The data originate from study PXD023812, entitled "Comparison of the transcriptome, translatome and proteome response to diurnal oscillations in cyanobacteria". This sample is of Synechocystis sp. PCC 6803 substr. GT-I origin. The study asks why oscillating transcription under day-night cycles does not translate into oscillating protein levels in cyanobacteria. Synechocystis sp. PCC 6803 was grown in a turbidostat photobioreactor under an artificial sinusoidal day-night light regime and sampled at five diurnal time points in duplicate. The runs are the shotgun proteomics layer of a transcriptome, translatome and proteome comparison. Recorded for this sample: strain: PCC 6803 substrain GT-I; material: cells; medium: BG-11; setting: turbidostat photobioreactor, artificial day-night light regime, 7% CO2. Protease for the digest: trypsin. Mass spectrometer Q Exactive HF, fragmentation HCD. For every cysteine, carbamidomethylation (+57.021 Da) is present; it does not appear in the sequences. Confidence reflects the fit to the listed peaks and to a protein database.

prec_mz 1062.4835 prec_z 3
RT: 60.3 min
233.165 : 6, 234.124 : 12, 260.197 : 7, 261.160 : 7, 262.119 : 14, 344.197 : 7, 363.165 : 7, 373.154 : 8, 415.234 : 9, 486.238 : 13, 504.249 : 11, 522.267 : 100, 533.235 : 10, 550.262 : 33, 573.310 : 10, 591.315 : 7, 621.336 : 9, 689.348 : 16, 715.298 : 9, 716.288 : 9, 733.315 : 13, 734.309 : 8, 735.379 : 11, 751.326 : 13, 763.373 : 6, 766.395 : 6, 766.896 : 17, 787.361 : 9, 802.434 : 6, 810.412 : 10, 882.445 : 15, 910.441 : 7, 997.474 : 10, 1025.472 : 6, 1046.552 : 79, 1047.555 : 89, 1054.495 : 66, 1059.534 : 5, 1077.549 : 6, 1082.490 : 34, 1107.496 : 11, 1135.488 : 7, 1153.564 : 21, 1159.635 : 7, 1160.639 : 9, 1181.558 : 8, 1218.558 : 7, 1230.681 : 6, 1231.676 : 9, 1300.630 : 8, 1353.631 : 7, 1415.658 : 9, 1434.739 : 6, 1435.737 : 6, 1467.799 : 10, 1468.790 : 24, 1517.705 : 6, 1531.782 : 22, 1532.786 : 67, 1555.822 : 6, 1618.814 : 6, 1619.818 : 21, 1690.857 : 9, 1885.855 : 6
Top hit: unknown
Precursor neutral mass: 3184.429 Da